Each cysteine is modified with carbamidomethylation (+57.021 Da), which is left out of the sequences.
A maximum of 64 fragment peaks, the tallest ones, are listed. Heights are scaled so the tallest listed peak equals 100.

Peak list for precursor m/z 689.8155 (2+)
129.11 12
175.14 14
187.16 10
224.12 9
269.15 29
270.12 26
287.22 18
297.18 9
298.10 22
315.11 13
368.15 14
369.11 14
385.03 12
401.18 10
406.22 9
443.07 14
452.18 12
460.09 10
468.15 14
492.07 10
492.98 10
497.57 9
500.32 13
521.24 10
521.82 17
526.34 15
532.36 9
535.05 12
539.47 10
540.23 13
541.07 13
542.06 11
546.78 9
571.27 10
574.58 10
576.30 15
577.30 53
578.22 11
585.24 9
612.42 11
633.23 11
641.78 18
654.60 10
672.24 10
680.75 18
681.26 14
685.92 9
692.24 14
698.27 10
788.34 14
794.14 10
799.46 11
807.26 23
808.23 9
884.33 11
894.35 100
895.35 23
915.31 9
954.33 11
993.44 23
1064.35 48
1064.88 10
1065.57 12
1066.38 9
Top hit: QWAVSDDSESVR [near certain]
Backbone bonds with an ion: 7 of 11; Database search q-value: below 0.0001; Protein match: Putative signal transduction protein with Nacht domain (Tery_2632, Q111J7); Taxon: Trichodesmium erythraeum; Neutral mass: 1377.616 Da; Order taken from the database: Q1-W2, S8-V11
Ions assigned: y1 at 175.14, y5 at 577.30, y6 at 692.24, y7 at 807.26, y8 at 894.35, y9 at 993.44, y10 at 1064.35, b2 at 315.11, b2-H2O at 297.18, b2-NH3 at 298.10, b3-H2O at 368.15, b4-NH3 at 468.15, a2 at 287.22, parent-H2O²⁺ at 680.75, y5 isotope at 578.22, y7 isotope at 808.23, y8 isotope at 895.35

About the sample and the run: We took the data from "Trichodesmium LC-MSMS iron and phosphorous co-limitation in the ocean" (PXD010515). This one is from Trichodesmium erythraeum IMS101. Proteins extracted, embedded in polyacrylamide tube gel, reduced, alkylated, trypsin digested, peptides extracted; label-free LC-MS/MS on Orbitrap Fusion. Conditions of this sample: strain: IMS101. The enzyme used for digestion was trypsin. Spectrometer: Orbitrap Fusion. Expect fragment mass errors of up to 0.5 m/z.